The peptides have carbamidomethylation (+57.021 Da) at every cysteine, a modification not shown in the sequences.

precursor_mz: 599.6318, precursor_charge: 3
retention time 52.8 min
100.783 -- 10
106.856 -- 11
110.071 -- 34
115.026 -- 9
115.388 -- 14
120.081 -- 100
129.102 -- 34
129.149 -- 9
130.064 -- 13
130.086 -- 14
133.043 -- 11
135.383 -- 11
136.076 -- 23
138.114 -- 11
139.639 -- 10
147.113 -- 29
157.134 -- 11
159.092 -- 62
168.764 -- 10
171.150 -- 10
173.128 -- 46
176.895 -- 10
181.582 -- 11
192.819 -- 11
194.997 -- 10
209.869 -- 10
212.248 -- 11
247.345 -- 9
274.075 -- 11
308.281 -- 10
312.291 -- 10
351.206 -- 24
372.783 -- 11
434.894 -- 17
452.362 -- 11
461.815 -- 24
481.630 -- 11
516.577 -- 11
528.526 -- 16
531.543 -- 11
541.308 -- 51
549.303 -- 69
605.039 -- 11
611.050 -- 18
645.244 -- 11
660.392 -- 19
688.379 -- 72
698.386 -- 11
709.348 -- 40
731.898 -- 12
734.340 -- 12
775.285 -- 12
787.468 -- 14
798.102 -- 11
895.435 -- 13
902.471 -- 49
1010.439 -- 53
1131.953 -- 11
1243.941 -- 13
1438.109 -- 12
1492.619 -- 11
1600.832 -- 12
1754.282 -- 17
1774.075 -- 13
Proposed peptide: (ac)-RTIQFVDWCPTGFK
Chance of being right: 0.99
Theoretical neutral mass: 1795.8716 Da
Mass error: +1.1 ppm
Matched intensity: 44%
Residues the ladder does not order: R1-Q4, W8-C9, P10-T11, G12-F13
Assigned peaks: y1 = 147.11; y3 = 351.21; y5 = 549.30; y8 = 1010.44; b4 = 541.31; b5 = 688.38; b7 = 902.47; y1-18 = 129.10; y1-17 = 130.09; imm F = 120.08; imm C(cam) = 133.04; imm W = 159.09

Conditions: The sample analysed here came from Homo sapiens. Digestion protease: trypsin. Ions fragmented via HCD.